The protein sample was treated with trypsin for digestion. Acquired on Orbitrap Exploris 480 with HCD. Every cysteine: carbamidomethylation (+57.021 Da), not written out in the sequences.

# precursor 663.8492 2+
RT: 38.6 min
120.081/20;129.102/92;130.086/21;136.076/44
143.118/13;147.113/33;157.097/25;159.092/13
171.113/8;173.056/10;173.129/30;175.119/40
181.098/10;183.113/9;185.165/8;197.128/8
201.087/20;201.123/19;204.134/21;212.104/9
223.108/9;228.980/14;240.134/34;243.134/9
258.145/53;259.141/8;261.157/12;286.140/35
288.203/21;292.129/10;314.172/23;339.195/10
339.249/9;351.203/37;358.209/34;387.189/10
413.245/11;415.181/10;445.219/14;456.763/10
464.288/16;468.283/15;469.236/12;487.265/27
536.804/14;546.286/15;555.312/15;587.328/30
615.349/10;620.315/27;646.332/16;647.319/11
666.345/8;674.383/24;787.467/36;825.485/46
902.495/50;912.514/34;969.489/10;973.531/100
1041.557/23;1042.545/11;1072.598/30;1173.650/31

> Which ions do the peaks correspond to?
129.102 → y1-H2O
130.086 → y1-NH3
147.113 → y1
173.056 → b2
258.145 → a3
261.157 → y2
286.140 → b3
358.209 → y3
387.189 → a4
413.245 → y7++
415.181 → b4
456.763 → y8++
468.283 → internal PLKE
469.236 → y4-H2O
615.349 → y5
825.485 → y7
912.514 → y8
969.489 → b9
1041.557 → y9

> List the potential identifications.
- DGLESPLKEPNK [near certain, 99%]

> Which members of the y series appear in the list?
y1, y2, y3, y5, y7, y8 and y9.

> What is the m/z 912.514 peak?
The annotation at m/z 912.514 is y8, which stands for the last 8 residues (SPLKEPNK), charge 1+.